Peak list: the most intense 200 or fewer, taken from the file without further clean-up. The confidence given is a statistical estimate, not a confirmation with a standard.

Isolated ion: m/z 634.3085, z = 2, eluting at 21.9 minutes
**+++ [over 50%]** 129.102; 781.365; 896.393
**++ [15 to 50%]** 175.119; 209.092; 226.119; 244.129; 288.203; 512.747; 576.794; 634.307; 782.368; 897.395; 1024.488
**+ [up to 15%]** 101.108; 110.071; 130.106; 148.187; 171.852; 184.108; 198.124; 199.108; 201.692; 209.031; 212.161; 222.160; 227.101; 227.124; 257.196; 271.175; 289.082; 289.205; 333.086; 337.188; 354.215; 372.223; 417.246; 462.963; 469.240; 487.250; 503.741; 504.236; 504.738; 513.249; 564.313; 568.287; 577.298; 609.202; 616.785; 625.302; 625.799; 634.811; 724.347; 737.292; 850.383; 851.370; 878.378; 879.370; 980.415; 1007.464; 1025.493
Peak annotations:
- y1 +R, 175.119
- y2 +L, 288.203
- y3 +E, 417.246
- y4 +F, 564.313
- y5 +C(+57.02), 724.347
- y6 +G, 781.365
- y7 +D, 896.393
- y8 +K, 1024.488
- y8++, 512.747
- y9++ +K, 576.794
- b2 +DK, 244.129
- b3 +K, 372.223
- b4 +D, 487.250
- b7 +GC(+57.02)F, 851.370
- b8 +E, 980.415
- y2-NH3, 271.175
- y7-H2O, 878.378
- y7-NH3, 879.370
- y8-NH3, 1007.464
- y8-H2O++, 503.741
- y8-NH3++, 504.236
- y9-NH3++, 568.287
- b2-H2O, 226.119
- b2-NH3, 227.101
- b3-H2O, 354.215
- b4-H2O, 469.240
- prec-H2O++, 625.302
- prec++, 634.307
- int(KK), 257.196
- int(DGC(+57.02)), 333.086
- imm. K, 101.108
- b2-H2O isotope, 227.124
- y2 isotope, 289.205
- y8-NH3++ isotope, 504.738
- y8++ isotope, 513.249
- y9++ isotope, 577.298
- prec-H2O++ isotope, 625.799
- prec++ isotope, 634.811
- y6 isotope, 782.368
- y7 isotope, 897.395
- y8 isotope, 1025.493
Peptide call: DKKDGC(+57.02)FELR (secure, 99%)
Mods: carbamidomethylation on C6
Molecular formula: C53H86N16O18S
Theoretical neutral mass: 1266.6027 Da
Residues the ladder does not order: none

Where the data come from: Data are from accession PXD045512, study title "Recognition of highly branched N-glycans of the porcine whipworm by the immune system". The analysed material came from Trichuris suis. The digestion used trypsin. Data were collected on Q Exactive.